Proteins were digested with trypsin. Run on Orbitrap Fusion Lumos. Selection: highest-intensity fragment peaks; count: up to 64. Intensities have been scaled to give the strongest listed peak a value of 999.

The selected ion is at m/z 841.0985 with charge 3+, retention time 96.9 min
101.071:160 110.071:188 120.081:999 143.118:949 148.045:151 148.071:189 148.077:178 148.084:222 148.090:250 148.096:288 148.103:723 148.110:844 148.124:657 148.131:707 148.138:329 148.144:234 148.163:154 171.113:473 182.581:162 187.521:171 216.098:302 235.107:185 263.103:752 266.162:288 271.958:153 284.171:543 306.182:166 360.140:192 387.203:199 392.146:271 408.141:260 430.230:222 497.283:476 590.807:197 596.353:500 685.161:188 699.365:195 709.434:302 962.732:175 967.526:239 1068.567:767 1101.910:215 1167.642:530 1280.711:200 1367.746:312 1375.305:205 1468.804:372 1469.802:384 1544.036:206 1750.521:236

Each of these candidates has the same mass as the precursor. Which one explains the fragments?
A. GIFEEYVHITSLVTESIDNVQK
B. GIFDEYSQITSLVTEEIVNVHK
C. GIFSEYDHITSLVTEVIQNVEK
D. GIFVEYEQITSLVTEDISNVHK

B fits best.

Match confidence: very high
Ion assignments: 284.171 y2, 497.283 y4, 596.353 y5, 709.434 y6, 967.526 y8, 1068.567 y9, 1167.642 y10, 1280.711 y11, 1367.746 y12, 1468.804 y13, 171.113 b2, 266.162 y2-H2O, 143.118 a2, 360.140 int TEE, 392.146 int FDE, 408.141 int DEY, 430.230 int SQIT, 101.071 imm Q, 110.071 imm H, 120.081 imm F, 1469.802 y13 iso1